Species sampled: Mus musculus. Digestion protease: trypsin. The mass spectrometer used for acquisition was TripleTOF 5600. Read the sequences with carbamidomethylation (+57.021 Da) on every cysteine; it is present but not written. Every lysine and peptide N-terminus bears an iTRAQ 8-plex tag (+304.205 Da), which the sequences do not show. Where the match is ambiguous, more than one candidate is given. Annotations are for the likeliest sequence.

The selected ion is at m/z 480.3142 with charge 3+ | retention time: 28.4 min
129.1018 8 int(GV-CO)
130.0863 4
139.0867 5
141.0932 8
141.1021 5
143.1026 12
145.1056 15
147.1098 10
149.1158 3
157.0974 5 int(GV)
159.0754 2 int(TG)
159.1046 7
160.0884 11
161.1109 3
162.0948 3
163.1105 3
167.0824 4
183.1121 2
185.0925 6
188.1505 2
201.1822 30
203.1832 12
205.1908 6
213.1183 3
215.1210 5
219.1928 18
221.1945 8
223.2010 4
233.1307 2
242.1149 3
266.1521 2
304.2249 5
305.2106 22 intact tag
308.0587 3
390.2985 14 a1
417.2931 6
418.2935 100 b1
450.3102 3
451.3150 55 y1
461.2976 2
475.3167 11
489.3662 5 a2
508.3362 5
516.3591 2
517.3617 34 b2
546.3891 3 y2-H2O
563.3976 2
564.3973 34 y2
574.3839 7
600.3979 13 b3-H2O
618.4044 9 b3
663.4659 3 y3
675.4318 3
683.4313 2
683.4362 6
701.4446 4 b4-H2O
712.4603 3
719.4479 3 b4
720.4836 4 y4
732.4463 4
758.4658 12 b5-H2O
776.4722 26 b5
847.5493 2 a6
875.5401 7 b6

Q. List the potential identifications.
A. LVTTGVLK (confidence 99%)

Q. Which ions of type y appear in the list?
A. y1, y2, y3 and y4.